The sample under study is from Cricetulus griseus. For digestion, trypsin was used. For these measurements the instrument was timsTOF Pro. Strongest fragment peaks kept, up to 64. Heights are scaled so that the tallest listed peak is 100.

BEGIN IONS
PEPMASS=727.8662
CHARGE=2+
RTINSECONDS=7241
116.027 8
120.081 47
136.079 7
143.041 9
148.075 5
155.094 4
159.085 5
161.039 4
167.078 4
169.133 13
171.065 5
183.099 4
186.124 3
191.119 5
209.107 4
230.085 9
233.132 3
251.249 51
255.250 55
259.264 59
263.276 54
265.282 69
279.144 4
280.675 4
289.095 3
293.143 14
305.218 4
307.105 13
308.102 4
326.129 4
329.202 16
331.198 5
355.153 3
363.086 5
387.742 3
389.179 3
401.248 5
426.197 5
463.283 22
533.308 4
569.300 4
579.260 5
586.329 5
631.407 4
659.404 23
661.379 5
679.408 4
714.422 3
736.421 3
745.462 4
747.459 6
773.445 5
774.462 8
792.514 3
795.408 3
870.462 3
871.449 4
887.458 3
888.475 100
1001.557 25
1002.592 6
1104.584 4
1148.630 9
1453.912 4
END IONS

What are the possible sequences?
#1 [TMTpro]-ASPVNDIFC[Carbamidomethyl]Q | 99%

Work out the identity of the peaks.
{"307.105": "y2", "463.283": "b2", "659.404": "b4", "773.445": "b5", "888.475": "b6", "1001.557": "b7", "1148.630": "b8", "289.095": "y2-18", "870.462": "b6-18", "871.449": "b6-17", "631.407": "a4", "426.197": "int PVND", "120.081": "imm(F)"}

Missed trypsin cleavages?
No, none.

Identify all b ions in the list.
b2, b4, b5, b6, b7 and b8.